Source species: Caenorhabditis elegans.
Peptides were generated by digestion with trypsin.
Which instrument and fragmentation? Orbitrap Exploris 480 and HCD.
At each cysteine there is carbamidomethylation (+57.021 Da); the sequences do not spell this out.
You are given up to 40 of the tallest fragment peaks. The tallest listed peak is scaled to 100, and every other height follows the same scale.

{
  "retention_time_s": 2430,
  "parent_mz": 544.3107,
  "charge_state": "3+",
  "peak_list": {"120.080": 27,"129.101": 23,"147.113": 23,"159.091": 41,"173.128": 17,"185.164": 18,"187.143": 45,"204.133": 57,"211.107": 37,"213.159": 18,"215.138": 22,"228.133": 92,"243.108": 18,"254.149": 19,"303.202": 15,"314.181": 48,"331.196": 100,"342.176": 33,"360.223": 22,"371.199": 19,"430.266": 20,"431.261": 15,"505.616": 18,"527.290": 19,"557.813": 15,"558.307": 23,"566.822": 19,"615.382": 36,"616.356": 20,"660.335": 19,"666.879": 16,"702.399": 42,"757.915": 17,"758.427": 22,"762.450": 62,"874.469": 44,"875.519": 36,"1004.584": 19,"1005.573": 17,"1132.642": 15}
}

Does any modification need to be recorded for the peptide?
No, none to report.

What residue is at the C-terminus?
It is lysine (K).

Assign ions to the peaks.
147.11 y1, 331.20 y3, 430.27 y4, 615.38 y6, 762.45 y7, 1004.58 y9, 1132.64 y10, 566.82 y10++, 616.36 y11++, 666.88 y12++, 702.40 y13++, 228.13 b2, 129.10 y1-H2O, 557.81 y10-H2O++, 558.31 y10-NH3++, 757.92 y14-NH3++, 211.11 b2-NH3, 120.08 Imm-F

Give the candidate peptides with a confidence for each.
VQATVQEIFGKVPSK, confident, 99%

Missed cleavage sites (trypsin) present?
No cut occurred after K11, so the count is 1.

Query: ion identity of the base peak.
mz=331.196; ion=y3; description=the last 3 residues (PSK), charge 1+